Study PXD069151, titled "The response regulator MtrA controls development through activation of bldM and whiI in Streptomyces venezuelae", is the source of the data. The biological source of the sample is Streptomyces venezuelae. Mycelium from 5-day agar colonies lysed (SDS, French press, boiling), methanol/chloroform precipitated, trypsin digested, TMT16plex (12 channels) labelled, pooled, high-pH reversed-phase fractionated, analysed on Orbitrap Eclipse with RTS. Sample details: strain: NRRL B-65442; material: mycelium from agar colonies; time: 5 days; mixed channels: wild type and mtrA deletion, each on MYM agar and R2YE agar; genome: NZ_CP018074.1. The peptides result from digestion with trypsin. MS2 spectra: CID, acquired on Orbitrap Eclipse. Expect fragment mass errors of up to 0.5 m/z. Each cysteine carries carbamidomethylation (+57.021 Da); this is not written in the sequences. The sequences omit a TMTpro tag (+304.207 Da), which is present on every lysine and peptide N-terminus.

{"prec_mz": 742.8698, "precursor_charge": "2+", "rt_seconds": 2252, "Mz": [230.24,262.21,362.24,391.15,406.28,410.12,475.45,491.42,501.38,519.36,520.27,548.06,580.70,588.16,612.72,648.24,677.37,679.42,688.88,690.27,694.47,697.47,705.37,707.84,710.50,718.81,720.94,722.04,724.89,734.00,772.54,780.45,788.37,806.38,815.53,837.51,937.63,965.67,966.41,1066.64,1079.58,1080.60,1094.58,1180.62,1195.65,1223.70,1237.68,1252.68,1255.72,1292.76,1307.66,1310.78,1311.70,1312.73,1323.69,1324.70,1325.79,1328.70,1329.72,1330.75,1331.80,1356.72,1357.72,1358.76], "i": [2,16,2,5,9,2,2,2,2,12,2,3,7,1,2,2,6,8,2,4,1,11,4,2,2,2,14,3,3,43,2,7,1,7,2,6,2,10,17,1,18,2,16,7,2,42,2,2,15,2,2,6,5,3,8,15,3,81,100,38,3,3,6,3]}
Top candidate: TICTGQEESR [0.99]
Formula: C53[13C]7H102N16[15N]2O23S
Precursor error: -0.7 ppm
Matched intensity: 40%
From protein: Methionine synthase (metH, A0A5P2B8V5)
Protein's organism: Streptomyces venezuelae
Measured neutral mass: 1483.725 Da
Stretches of unproven order: none
Annotation:
- y2, 262.21
- y3, 391.15
- y4, 520.27
- y6, 705.37
- y7, 806.38
- y8, 966.41
- y9, 1079.58
- b1, 406.28
- b2, 519.36
- b3, 679.42
- b4, 780.45
- b5, 837.51
- b6, 965.67
- b7, 1094.58
- b8, 1223.70
- b9, 1310.78
- y7-H2O, 788.37
- b2-H2O, 501.38
- b9-H2O, 1292.76
- a2, 491.42
- parent-H2O^2, 734.00
- y9 isotope, 1080.60
- b9 isotope, 1311.70